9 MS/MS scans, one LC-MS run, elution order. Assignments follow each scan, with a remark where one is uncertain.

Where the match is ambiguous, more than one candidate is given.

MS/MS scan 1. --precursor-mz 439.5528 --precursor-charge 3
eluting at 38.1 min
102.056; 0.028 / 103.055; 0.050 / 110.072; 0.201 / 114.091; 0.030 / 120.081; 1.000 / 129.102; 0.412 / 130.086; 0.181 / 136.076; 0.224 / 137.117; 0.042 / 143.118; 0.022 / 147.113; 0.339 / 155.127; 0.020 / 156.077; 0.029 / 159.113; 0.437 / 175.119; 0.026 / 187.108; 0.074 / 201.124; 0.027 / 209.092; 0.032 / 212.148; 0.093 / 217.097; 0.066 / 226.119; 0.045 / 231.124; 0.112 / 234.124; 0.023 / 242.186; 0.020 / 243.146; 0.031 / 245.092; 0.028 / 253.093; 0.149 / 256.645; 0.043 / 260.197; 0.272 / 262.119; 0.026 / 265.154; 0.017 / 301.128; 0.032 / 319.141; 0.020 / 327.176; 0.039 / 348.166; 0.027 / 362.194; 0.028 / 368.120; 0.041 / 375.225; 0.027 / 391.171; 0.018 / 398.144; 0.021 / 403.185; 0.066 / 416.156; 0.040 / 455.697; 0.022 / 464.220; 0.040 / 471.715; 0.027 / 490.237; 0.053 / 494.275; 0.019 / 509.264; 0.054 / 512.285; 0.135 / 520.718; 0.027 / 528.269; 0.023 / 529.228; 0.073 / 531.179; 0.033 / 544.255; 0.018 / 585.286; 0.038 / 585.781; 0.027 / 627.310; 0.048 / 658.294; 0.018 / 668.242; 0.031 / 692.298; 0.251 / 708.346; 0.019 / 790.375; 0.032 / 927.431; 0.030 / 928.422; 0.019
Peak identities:
ion	m/z
y1	147.11
y2	260.20
y3	375.23
y4	512.29
y4²⁺	256.65
y5	627.31
y6	790.38
y7	927.43
y7²⁺	464.22
y8²⁺	528.27
y9²⁺	585.29
b2	262.12
b6²⁺	403.19
b7²⁺	471.72
b8²⁺	529.23
y1-H2O	129.10
y1-NH3	130.09
y2-H2O	242.19
y4-H2O	494.28
b2-NH3	245.09
b4-H2O	509.26
b8-NH3²⁺	520.72
a2	234.12
int(NK)	243.15
int(N[Deamidated]H)	253.09
int(HY)	301.13
int(N[Deamidated]HD)	368.12
int(HYN[Deamidated])	416.16
int(KHYN[Deamidated])	544.26
immonium H	110.07
immonium F	120.08
immonium Y	136.08
Hits: {"FNKHYN[Deamidated]HDLK": "high"}
Intensity explained: 68%
Order taken from the database: none

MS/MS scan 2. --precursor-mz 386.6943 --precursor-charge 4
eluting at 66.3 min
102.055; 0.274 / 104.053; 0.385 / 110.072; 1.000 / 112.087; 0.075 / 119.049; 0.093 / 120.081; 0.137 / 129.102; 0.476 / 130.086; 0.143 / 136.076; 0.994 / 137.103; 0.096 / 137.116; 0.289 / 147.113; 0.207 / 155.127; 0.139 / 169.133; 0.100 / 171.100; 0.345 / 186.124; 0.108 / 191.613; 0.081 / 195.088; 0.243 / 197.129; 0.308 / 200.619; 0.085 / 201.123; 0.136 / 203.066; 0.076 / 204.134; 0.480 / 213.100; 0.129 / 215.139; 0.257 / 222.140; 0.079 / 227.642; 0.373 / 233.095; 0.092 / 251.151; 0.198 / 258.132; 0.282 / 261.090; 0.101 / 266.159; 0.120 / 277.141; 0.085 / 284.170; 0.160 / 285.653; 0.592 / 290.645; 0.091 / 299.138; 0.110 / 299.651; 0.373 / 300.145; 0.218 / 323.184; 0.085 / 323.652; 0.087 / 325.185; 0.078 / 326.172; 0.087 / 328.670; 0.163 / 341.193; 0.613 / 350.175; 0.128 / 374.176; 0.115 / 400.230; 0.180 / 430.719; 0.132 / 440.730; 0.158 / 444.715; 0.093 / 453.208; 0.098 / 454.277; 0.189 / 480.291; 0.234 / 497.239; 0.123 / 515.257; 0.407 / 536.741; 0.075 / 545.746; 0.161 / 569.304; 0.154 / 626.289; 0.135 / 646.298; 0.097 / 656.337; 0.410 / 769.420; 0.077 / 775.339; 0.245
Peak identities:
ion	m/z
y1	147.11
y2	204.13
y3	341.19
y3²⁺	171.10
y4	454.28
y4²⁺	227.64
y5	569.30
y6	656.34
y6²⁺	328.67
y7	769.42
b3	400.23
b3²⁺	200.62
b4	515.26
b4²⁺	258.13
b5	646.30
b5²⁺	323.65
b6	775.34
b7²⁺	444.72
b9²⁺	545.75
y1-H2O	129.10
y1-NH3	130.09
y2-H2O	186.12
y3-H2O	323.18
y8-H2O²⁺	440.73
b3-H2O²⁺	191.61
b9-H2O²⁺	536.74
int(HG)	195.09
int(LS)	201.12
int(SD)	203.07
int(ME-CO)	233.10
int(LH)	251.15
int(ME)	261.09
int(MEL)	374.18
int(SDLH)	453.21
immonium E	102.06
immonium M	104.05
immonium H	110.07
immonium R-NH3	112.09
Hits: {"RKDDMELSDLHGK": "high"}
Intensity explained: 62%
Order taken from the database: R1-D3

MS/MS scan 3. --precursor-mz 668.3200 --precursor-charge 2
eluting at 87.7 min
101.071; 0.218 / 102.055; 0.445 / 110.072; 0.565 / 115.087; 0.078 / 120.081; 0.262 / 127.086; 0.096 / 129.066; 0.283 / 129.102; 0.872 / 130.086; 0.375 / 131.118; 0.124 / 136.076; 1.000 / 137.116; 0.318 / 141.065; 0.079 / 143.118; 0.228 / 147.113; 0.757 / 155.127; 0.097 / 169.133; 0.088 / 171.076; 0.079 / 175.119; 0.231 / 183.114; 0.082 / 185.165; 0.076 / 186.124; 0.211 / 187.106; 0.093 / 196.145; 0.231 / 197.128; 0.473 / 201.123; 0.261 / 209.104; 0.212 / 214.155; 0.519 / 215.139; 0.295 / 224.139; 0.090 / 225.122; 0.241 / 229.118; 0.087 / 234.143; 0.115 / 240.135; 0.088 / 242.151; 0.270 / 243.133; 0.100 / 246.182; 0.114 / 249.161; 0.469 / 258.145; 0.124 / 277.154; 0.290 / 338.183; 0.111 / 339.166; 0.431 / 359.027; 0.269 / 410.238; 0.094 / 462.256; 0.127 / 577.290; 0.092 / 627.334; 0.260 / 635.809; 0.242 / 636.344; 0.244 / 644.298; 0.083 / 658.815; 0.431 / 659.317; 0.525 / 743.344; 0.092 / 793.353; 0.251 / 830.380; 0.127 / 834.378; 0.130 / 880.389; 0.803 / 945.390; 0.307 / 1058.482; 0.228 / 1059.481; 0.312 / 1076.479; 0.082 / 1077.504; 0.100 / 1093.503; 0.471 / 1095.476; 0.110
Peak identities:
ion	m/z
y1	147.11
y2	246.18
y4	462.26
y5	577.29
y7	793.35
y8	880.39
y10	1093.50
b2	242.15
y1-H2O	129.10
y1-NH3	130.09
y10-NH3	1076.48
b2-H2O	224.14
b2-NH3	225.12
b3-H2O	338.18
b3-NH3	339.17
a1	101.07
a2	214.16
precursor-H2O²⁺	658.82
precursor-NH3²⁺	659.32
immonium E	102.06
Hits: {"QINVSTDDSEVK isolated at M+1": "fairly high"}
Intensity explained: 44%
Order taken from the database: Q1-I2, N3-V4, T6-D7, S9-E10

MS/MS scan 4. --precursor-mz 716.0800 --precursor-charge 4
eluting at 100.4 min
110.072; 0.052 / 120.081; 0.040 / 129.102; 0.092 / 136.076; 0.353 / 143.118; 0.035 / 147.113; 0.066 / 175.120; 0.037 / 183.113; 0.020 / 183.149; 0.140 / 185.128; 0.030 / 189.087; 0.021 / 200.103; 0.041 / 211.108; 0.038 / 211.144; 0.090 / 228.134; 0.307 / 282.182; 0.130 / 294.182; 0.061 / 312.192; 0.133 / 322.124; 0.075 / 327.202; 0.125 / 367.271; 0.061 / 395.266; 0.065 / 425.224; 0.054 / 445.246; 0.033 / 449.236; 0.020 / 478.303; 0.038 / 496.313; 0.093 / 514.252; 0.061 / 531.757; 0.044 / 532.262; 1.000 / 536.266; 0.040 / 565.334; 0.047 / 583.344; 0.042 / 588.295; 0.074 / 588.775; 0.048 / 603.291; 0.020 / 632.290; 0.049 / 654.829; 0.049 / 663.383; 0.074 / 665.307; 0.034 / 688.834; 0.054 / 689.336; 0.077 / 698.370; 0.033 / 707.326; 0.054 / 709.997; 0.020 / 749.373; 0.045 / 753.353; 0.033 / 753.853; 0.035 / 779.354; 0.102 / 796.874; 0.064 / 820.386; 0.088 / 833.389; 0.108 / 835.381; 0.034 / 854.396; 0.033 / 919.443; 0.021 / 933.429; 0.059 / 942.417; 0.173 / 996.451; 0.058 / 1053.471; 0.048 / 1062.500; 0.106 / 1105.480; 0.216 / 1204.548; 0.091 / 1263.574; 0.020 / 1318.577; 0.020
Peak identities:
ion	m/z
y1	147.11
y6	749.37
y9	1062.50
y9²⁺	531.76
y10²⁺	588.78
y11	1263.57
y11²⁺	632.29
y12²⁺	688.83
y13²⁺	753.35
y14²⁺	796.87
y15²⁺	854.40
y17²⁺	933.43
b4	425.22
b5	588.30
b6	689.34
b8	833.39
b9	996.45
b10	1053.47
y1-H2O	129.10
immonium Y	136.08
y13²⁺ iso1	753.85
Hits: {"RGPNYTSGYGTN[Deamidated]SELSNPSETESERK": "low", "RGPNYTSGYGTNSELSNPSETESERK isolated at M+1": "low"}
The 1 Da shift has two readings: isotope or deamidation.

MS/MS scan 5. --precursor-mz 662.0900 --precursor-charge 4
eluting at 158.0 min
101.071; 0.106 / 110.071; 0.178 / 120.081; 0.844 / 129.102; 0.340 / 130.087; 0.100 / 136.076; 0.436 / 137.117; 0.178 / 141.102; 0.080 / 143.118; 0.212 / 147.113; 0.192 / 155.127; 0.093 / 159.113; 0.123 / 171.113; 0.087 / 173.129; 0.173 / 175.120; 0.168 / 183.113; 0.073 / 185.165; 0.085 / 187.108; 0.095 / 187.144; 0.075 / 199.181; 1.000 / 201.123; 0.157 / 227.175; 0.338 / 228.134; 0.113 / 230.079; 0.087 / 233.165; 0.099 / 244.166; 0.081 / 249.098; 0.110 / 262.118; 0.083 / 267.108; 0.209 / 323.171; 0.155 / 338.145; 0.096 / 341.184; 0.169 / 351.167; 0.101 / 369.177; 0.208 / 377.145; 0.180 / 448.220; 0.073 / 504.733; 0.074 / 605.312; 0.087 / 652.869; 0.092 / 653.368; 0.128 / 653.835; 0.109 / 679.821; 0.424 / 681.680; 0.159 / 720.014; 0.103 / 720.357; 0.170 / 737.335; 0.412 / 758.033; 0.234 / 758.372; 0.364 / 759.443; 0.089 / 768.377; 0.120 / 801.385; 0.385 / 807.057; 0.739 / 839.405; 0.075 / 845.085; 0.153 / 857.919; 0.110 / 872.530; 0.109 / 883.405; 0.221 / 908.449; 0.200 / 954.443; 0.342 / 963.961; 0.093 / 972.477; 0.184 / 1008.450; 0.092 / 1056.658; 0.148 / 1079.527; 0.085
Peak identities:
ion	m/z
y1	175.12
y8	1008.45
y8²⁺	504.73
y11²⁺	679.82
y12²⁺	737.34
y13²⁺	801.39
y14²⁺	857.92
y15²⁺	908.45
y16²⁺	972.48
y17³⁺	681.68
y18²⁺	1079.53
y18³⁺	720.01
y19³⁺	758.03
y20³⁺	807.06
b2	227.18
y16-NH3²⁺	963.96
a2	199.18
int(VQ)	228.13
int(ND)	230.08
int(FN)	262.12
int(FND)	377.15
immonium Q	101.07
immonium H	110.07
immonium F	120.08
immonium Y	136.08
y19³⁺ iso1	758.37
Hits: {"LLFNDVQTLKDGRHPQGEQMYR": "high"}
Intensity explained: 58%
Order taken from the database: G12-H14, P15-Y21

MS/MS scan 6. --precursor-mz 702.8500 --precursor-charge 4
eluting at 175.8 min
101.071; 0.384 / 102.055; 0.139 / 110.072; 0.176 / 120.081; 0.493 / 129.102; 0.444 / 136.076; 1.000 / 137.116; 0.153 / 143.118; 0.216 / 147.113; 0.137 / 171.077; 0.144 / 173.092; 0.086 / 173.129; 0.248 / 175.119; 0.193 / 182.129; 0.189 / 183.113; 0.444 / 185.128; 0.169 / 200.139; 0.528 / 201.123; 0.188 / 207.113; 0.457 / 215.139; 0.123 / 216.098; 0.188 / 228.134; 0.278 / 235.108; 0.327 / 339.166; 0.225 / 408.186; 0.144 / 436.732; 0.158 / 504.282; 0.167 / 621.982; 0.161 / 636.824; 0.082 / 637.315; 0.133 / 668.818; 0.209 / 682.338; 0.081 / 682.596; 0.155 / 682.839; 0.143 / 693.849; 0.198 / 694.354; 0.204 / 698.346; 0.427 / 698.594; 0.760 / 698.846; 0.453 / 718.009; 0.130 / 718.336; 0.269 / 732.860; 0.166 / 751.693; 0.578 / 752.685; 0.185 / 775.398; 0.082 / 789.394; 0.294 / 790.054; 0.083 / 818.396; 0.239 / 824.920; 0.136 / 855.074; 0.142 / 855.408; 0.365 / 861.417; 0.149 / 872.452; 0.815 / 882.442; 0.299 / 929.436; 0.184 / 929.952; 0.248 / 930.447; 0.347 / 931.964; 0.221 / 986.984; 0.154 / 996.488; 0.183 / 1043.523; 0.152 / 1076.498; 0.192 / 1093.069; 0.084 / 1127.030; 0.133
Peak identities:
ion	m/z
y1	175.12
y11²⁺	668.82
y12²⁺	732.86
y13²⁺	789.39
y14²⁺	824.92
y15²⁺	882.44
y16²⁺	931.96
y17²⁺	996.49
y18²⁺	1076.50
y18³⁺	718.01
y19²⁺	1127.03
y19³⁺	751.69
y21³⁺	818.40
b2	228.13
y5-NH3	718.34
b3-NH3	339.17
a1	101.07
a2	200.14
precursor-H2O⁴⁺	698.35
precursor-NH3⁴⁺	698.59
immonium E	102.06
precursor-NH3⁴⁺ iso1	698.85
Hits: {"QVQSLTC[Carbamidomethyl]EVDALKGTNESLERQM[Oxidation]R": "high"}
Intensity explained: 40%
Order taken from the database: Q1-V2, S4-L5, G14-M23

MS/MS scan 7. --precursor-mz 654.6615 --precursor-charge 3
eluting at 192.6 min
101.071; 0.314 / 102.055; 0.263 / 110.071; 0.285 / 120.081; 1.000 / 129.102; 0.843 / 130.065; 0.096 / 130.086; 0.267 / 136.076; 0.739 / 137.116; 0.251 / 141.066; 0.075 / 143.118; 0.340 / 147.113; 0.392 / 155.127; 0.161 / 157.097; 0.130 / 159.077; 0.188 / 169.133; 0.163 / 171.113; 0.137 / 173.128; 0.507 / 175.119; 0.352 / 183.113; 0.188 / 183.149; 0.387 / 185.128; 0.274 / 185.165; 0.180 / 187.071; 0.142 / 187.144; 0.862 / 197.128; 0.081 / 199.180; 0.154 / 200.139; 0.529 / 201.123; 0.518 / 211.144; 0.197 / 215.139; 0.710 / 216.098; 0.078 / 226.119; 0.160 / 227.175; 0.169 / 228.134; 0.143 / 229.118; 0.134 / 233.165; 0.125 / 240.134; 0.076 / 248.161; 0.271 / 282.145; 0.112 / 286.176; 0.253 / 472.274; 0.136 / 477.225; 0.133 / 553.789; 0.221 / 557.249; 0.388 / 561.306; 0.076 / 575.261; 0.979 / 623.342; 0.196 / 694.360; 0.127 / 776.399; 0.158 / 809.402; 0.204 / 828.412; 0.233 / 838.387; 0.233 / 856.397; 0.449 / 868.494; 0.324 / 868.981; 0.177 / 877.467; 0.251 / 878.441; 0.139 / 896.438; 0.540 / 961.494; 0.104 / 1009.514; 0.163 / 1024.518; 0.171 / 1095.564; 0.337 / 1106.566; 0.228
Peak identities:
ion	m/z
y1	147.11
y2	248.16
y5	623.34
y7	809.40
y8	896.44
y9	1009.51
y10	1106.57
y10²⁺	553.79
y13²⁺	694.36
b5	575.26
b8	856.40
b9²⁺	477.23
y1-H2O	129.10
y1-NH3	130.09
b5-H2O	557.25
b8-H2O	838.39
int(SPP)	282.15
immonium E	102.06
immonium F	120.08
Hits: {"REMASPPSPLSGEFLDTK": "fairly high"}
Intensity explained: 38%
Order taken from the database: R1-S5, P6-S8, G12-E13, F14-D16

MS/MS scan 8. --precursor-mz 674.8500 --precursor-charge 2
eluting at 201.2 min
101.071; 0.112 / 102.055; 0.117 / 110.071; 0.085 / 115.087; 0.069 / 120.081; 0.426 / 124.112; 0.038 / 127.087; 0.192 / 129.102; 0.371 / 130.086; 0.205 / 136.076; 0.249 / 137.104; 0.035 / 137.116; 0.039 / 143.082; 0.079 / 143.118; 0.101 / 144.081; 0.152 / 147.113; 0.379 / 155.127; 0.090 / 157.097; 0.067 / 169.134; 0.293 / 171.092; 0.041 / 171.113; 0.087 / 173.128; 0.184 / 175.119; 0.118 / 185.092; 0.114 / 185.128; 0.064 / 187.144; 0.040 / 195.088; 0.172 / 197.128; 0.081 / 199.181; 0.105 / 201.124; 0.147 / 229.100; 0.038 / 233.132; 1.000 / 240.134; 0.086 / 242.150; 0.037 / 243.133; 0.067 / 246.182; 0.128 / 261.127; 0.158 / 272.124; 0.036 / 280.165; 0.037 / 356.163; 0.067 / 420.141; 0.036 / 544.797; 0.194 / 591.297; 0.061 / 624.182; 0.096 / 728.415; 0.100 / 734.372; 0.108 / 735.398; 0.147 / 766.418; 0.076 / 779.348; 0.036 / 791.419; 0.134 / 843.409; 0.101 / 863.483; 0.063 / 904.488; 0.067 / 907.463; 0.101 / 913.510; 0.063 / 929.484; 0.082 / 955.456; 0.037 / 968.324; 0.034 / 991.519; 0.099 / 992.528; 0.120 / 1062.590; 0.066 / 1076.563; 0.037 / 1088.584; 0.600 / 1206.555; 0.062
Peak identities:
ion	m/z
y1	147.11
y2	246.18
y5	591.30
y7	791.42
y8	904.49
y9	991.52
y10	1088.58
y10²⁺	544.80
b2	261.13
y1-H2O	129.10
y1-NH3	130.09
b2-CH4SO	197.13
a2	233.13
immonium E	102.06
y9 iso1	992.53
Hits: {"M[Oxidation]LPSLSLTEDVK": "fairly high"}
Intensity explained: 44%
Order taken from the database: M1-L2, S6-L7, T8-D10

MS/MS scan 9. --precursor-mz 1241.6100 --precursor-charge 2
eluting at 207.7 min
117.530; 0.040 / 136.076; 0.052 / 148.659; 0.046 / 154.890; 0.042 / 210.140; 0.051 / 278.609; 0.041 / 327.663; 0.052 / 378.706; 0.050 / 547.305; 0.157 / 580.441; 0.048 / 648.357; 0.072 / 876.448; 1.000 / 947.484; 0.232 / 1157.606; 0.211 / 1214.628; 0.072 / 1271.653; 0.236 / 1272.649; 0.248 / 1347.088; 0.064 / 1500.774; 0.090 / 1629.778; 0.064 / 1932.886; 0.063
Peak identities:
ion	m/z
y5	547.31
y6	648.36
y8	876.45
y9	947.48
y11	1157.61
y12	1214.63
y13	1271.65
y15	1500.77
immonium Y	136.08
y13 iso1	1272.65
Hits: {"YLSSVSSQETQGGPLAPMTGTIEK isolated at M+1": "low", "YLSSVSSQ[Deamidated]ETQGGPLAPMTGTIEK": "very low"}
The 1 Da shift has two readings: isotope or deamidation.

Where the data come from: Taxon: Homo sapiens. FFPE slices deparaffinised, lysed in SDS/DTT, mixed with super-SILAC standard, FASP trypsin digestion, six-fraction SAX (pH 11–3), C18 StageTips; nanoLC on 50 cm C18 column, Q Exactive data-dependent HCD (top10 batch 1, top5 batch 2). Sample details: material: formalin-fixed paraffin-embedded tumor tissue; clinical group: diffuse large B-cell lymphoma; mixed: patient tumor and super-SILAC cell line standard; extract: tryptic peptides, strong anion exchange fractionation. Cleavage enzyme: trypsin. Method used for fragmentation: HCD.